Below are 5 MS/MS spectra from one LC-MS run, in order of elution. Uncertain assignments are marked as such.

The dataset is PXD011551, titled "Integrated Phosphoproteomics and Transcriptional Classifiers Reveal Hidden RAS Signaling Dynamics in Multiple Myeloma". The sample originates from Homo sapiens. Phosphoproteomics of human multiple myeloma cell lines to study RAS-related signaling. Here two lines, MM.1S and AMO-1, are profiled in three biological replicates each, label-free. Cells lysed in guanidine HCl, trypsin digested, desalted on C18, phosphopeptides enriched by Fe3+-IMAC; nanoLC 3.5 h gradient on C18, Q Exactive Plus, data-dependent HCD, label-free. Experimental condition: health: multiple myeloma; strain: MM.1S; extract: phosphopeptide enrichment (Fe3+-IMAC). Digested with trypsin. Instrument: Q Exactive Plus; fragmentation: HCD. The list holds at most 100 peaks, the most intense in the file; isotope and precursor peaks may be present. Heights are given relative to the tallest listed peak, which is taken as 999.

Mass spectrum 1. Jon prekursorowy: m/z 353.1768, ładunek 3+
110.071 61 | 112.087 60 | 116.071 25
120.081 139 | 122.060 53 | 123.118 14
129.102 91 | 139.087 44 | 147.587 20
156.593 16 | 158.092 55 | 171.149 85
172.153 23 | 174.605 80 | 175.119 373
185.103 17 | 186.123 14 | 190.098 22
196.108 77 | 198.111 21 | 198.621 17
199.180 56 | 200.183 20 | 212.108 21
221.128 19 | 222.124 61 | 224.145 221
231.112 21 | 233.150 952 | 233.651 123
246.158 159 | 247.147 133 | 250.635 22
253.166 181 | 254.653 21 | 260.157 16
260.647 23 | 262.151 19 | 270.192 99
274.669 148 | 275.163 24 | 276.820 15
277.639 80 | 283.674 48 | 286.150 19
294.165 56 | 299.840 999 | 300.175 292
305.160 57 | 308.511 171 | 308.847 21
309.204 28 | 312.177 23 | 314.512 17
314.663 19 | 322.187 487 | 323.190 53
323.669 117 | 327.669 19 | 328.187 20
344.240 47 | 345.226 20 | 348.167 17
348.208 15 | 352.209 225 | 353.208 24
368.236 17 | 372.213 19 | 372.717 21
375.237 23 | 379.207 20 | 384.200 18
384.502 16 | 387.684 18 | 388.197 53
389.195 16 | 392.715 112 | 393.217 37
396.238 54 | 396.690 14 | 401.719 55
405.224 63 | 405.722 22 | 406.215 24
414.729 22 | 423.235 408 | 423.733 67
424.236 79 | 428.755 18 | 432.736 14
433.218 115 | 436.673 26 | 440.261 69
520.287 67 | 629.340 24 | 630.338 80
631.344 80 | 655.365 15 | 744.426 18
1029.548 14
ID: IRTS(+79.97)PTFR
Posterior probability: 85%
Other contenders: IRT(+79.97)SPTFR [15%]
Error: -3.0 ppm
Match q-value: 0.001
Order not shown by the fragments: I1-R2
Annotation under the best match: y1+ at 175.12, y2+ at 322.19, y3+ at 423.24, y4+ at 520.29, y4++ at 260.65, b2+ at 270.19, b3++ at 186.12, y1-NH3+ at 158.09, y2-NH3+ at 305.16, y3-H2O+ at 405.22, b2-NH3+ at 253.17, b4-H3PO4+ at 440.26, Imm-R-NH3 at 112.09, Imm-F at 120.08, y2+ M+1 at 323.19, y3+ M+1 at 424.24

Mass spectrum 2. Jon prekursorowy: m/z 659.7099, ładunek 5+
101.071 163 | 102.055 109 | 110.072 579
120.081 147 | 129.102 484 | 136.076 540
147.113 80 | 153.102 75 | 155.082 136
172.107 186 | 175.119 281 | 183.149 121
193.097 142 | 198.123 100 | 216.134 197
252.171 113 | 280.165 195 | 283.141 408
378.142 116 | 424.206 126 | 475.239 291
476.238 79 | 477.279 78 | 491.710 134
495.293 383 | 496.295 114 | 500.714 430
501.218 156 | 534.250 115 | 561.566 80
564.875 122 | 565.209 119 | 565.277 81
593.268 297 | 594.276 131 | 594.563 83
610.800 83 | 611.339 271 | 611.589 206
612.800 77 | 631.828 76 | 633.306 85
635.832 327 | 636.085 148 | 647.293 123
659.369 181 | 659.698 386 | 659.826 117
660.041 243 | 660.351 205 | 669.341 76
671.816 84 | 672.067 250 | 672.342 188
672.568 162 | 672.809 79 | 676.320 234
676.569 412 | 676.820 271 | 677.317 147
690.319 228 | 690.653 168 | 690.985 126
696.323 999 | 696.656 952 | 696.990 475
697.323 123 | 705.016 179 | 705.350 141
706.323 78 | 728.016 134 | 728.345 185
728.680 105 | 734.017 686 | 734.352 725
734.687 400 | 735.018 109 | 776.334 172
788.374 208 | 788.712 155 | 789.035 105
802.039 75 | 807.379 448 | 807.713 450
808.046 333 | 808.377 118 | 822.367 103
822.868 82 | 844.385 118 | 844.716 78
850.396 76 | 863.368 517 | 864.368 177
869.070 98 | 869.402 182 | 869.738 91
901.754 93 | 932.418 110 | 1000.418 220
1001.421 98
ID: SKS(+79.97)PIPGQGYLGTERPSSVSSVHSEGDYHR
Posterior probability: 90%
Other contenders: S(+79.97)KSPIPGQGYLGTERPSSVSSVHSEGDYHR [5%]
Error: +0.9 ppm
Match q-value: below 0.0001
Order not shown by the fragments: S1-K2, S3-I5, G7-Q8, T13-R15, P16-V22, G26-D27, Y28-H29
Annotation under the best match: y1+ at 175.12, y3+ at 475.24, y5+ at 647.29, y6+ at 776.33, y7+ at 863.37, y8+ at 1000.42, y8++ at 500.71, y15++ at 822.37, y19+++ at 696.32, y20+++ at 734.02, y21+++ at 788.37, y22+++ at 807.38, y24+++ at 869.07, b2+ at 216.13, b5+ at 593.27, b6+ at 690.32, b9+ at 932.42, b12++ at 633.31, y8-H2O++ at 491.71, b2-H2O+ at 198.12, b5-H3PO4+ at 495.29, a5+ at 565.28, internal PG at 155.08, internal PGQ at 283.14, internal S(+79.97)PI at 378.14, Imm-Q at 101.07, Imm-E at 102.06, Imm-H at 110.07, Imm-Y at 136.08, y3+ M+1 at 476.24, b5-H3PO4+ M+1 at 496.30, y8++ M+1 at 501.22, b5+ M+1 at 594.28, y19+++ M+1 at 696.66, y19+++ M+2 at 696.99, y19+++ M+3 at 697.32, y20+++ M+1 at 734.35, y20+++ M+2 at 734.69, y20+++ M+3 at 735.02, y21+++ M+1 at 788.71, y22+++ M+1 at 807.71, y22+++ M+2 at 808.05, y22+++ M+3 at 808.38, y15++ M+1 at 822.87, y7+ M+1 at 864.37, y24+++ M+1 at 869.40, y24+++ M+2 at 869.74, y8+ M+1 at 1001.42

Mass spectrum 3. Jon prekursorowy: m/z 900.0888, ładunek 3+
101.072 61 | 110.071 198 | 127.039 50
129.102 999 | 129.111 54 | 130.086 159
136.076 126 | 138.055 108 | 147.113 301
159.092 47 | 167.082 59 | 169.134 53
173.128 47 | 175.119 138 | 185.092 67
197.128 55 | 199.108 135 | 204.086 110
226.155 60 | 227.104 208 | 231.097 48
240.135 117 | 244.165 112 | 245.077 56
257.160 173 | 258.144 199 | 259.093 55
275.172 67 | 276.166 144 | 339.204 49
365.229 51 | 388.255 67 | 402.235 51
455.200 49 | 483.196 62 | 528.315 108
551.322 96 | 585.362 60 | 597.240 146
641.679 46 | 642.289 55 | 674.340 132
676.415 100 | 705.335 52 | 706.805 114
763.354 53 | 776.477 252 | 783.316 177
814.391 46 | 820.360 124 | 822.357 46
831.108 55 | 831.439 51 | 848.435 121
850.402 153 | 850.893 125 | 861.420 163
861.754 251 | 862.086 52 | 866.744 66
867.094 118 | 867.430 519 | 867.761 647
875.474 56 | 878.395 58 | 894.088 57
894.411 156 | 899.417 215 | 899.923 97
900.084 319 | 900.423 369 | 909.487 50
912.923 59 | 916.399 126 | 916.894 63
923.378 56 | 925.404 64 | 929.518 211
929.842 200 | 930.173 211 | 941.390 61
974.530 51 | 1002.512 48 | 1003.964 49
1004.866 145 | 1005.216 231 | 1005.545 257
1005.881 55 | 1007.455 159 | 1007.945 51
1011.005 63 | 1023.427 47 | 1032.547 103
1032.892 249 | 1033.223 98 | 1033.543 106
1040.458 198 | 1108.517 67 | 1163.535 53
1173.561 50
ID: GGSGSHNWGTVKDELTES(+79.97)PKYIQK
Posterior probability: 98%
Error: +0.4 ppm
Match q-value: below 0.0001
Order not shown by the fragments: G1-H6, G9-T10, K12-D13, T16-E17, P19-K20
Annotation: y1+ at 147.11, y2+ at 275.17, y3+ at 388.26, y4+ at 551.32, y4++ at 276.17, y6+ at 776.48, y9+ at 1173.56, y18++ at 1108.52, b6+ at 483.20, b7+ at 597.24, b8+ at 783.32, b10+ at 941.39, b11+ at 1040.46, b13++ at 642.29, b14++ at 706.81, b15++ at 763.35, b17++ at 878.40, y1-H2O+ at 129.10, y1-NH3+ at 130.09, y2-H2O+ at 257.16, y2-NH3+ at 258.14, y8-H3PO4+ at 974.53, y16-H3PO4++ at 909.49, y17-H3PO4++ at 1002.51, b10-H2O+ at 923.38, b11-NH3+ at 1023.43, b18-H3PO4++ at 912.92, a6+ at 455.20, precursor-H3PO4+++ at 867.43, precursor-H2O+++ at 894.09, precursor-NH3+++ at 894.41, precursor+++ at 900.08, Imm-Q at 101.07, Imm-H at 110.07, Imm-Y at 136.08, Imm-W at 159.09, precursor-H3PO4+++ M+1 at 867.76, precursor+++ M+1 at 900.42

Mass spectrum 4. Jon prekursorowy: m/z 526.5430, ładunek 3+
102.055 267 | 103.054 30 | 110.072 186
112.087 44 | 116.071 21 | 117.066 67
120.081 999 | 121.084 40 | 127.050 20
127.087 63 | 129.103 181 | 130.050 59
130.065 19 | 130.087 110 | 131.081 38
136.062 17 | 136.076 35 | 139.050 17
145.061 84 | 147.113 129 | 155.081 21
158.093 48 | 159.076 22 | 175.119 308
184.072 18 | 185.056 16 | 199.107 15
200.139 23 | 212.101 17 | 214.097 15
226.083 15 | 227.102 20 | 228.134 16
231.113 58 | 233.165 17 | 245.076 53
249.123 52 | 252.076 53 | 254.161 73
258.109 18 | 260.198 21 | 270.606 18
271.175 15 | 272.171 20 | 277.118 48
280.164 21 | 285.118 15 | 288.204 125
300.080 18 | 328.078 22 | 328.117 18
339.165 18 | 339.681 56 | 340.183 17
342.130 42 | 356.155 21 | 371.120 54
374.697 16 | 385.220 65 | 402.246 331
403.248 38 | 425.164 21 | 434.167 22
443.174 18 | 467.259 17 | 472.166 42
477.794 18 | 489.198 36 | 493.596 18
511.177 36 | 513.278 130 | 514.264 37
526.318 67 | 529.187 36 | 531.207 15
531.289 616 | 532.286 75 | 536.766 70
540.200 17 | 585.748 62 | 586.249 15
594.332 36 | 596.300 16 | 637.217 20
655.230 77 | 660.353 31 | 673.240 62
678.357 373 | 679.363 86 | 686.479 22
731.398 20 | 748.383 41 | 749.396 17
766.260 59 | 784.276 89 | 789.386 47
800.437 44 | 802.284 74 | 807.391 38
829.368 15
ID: GSGTAS(+79.97)DDEFENLR
Posterior probability: 50%
Other contenders: GSGT(+79.97)ASDDEFENLR [35%]; GS(+79.97)GTASDDEFENLR [10%]
Annotation under the best match: y1+ at 175.12, y2+ at 288.20, y3+ at 402.25, y4+ at 531.29, y5+ at 678.36, y5++ at 339.68, b2+ at 145.06, y1-NH3+ at 158.09, y2-NH3+ at 271.18, y3-NH3+ at 385.22, y4-H2O+ at 513.28, y4-NH3+ at 514.26, y6-H2O+ at 789.39, b2-H2O+ at 127.05, b3-H2O+ at 184.07, b4-H2O+ at 285.12, b5-H2O+ at 356.16, b8-H3PO4+ at 673.24, b9-H3PO4+ at 802.28, a2+ at 117.07, internal GT-CO at 131.08, internal GT at 159.08, internal NL-CO at 200.14, internal NL at 228.13, internal DE at 245.08, internal EF-CO at 249.12, internal EF at 277.12, Imm-E at 102.06, Imm-R-NH3 at 112.09, Imm-F at 120.08, Imm-F M+1 at 121.08, y5++ M+1 at 340.18, y3+ M+1 at 403.25, y5+ M+1 at 679.36

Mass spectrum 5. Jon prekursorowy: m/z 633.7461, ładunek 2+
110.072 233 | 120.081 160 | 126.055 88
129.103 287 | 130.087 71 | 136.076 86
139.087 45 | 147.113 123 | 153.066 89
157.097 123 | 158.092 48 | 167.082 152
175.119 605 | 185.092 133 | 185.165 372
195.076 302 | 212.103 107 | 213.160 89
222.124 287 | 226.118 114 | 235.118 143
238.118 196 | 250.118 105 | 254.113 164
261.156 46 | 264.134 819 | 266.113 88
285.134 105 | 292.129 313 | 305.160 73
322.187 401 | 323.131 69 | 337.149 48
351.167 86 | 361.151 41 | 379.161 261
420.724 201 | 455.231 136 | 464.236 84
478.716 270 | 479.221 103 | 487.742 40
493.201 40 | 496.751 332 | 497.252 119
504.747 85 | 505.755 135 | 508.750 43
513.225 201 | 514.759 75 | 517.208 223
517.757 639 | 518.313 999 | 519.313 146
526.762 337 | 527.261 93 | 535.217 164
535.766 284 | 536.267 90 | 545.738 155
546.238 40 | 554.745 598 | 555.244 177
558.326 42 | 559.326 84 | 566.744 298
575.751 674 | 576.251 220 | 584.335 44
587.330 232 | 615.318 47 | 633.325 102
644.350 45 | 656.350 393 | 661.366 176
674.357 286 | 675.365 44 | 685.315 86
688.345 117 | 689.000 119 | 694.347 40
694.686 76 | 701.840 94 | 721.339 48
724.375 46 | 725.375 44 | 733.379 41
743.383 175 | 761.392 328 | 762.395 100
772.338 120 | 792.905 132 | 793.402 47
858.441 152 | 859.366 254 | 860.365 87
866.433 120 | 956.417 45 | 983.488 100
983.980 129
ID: (+42.01)-TS(+79.97)PSSS(+79.97)PVFR
Posterior probability: 98%
Error: +3.6 ppm
Order not shown by the fragments: T1-S2, P7-V8
Annotation: y1+ at 175.12, y2+ at 322.19, y4+ at 518.31, y5+ at 685.32, y6+ at 772.34, y7+ at 859.37, y8+ at 956.42, y8++ at 478.72, y1-NH3+ at 158.09, y2-NH3+ at 305.16, y5-H3PO4+ at 587.33, y6-H3PO4+ at 674.36, y7-H3PO4+ at 761.39, y8-H3PO4+ at 858.44, y9-H3PO4++ at 513.23, Imm-F at 120.08, y8++ M+1 at 479.22, y4+ M+1 at 519.31, y6-H3PO4+ M+1 at 675.37, y7-H3PO4+ M+1 at 762.40, y7+ M+1 at 860.37